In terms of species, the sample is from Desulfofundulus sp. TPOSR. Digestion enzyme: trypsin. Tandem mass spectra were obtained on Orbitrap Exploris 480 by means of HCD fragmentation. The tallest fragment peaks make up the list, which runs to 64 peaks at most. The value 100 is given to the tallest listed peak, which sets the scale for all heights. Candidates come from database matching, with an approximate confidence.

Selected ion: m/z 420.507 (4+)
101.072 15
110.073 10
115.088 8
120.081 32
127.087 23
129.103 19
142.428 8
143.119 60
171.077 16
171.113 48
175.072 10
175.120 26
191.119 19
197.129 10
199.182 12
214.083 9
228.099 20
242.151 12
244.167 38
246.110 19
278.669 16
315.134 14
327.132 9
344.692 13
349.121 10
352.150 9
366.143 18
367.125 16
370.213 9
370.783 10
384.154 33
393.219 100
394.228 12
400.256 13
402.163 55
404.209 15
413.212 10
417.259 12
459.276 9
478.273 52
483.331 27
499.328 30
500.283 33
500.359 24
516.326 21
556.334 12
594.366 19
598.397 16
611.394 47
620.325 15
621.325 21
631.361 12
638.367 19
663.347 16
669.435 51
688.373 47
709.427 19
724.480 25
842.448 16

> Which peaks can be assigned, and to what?
ion	m/z
y(7)(2+)	393.219
y(9)(2+)	478.273
y(6)	688.373
b(6)	611.394
b(5)	483.331
y(1)	175.120
b(7)	724.480
y(4)	516.326
b(6)-NH3	594.366
y(8)	842.448
immonium Q	101.072
y(6)(2+)	344.692
y(3)	417.259
internal LGA	242.151
y(5)	631.361
y(8)-NH3(2+)	413.212
internal GPGD	327.132
internal LGAQ	370.213

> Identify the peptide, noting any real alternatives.
#1 KLLGAQILGPGDVNKR	0.99

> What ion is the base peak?
m/z 393.219 corresponds to y(7)(2+), i.e. the last 7 residues (PGDVNKR), charge 2+.